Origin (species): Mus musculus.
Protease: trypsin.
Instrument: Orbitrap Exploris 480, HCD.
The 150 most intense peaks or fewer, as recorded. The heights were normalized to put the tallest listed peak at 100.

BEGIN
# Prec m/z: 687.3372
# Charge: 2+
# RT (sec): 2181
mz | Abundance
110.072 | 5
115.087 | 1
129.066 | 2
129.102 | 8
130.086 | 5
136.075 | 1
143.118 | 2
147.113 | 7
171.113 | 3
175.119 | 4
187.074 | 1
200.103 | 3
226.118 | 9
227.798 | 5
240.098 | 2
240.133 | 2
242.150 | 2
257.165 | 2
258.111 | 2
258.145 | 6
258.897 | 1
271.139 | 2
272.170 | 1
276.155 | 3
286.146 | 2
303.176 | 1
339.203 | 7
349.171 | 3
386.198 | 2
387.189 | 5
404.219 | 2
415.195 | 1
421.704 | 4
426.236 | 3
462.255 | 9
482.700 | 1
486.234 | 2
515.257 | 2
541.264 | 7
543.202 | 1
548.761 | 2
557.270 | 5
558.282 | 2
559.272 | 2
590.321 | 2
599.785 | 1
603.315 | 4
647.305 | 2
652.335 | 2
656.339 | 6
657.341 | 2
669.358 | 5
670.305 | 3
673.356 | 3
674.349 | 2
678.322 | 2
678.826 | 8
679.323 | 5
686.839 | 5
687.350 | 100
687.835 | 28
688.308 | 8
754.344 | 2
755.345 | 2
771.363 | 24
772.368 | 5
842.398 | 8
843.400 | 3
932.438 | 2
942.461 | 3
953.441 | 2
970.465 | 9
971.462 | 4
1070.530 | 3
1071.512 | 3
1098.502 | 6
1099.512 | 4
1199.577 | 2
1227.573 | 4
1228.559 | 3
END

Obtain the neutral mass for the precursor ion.
It comes to 1372.660 Da, via (m/z − 1.00728) × 2.

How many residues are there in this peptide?
Number of residues: 12.

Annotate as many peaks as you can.
y1 147.11 | y2 276.16 | y3 404.22 | y5 603.32 | b2 286.15 | b3 415.20 | b4 486.23 | b5 557.27 | b6 656.34 | b7 771.36 | b8 842.40 | b8^2 421.70 | b9 970.47 | b10 1098.50 | b11 1227.57 | y1-18 129.10 | y1-17 130.09 | y2-18 258.15 | y3-17 387.19 | y4-17 515.26 | y9-17 942.46 | y10-18 1070.53 | y10-17 1071.51 | y11-18 1199.58 | b7-17 754.34 | b9-17 953.44 | p-18^2 678.32 | p-17^2 678.83 | internal-AV-28 143.12 | internal-AV 171.11 | internal-DA 187.07 | internal-AQ 200.10 | internal-AAV 242.15 | internal-QQ[Deamidated] 258.11 | b6+i 657.34 | p-17^2+i 679.32 | b7-17+i 755.35 | b7+i 772.37 | b8+i 843.40 | b9+i 971.46 | b10+i 1099.51

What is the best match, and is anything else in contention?
1. REEAAVDAQQQ[Deamidated]K: very high, 99%

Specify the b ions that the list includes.
b2, b3, b4, b5, b6, b7, b8, b9, b10 and b11.

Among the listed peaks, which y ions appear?
y1, y2, y3 and y5.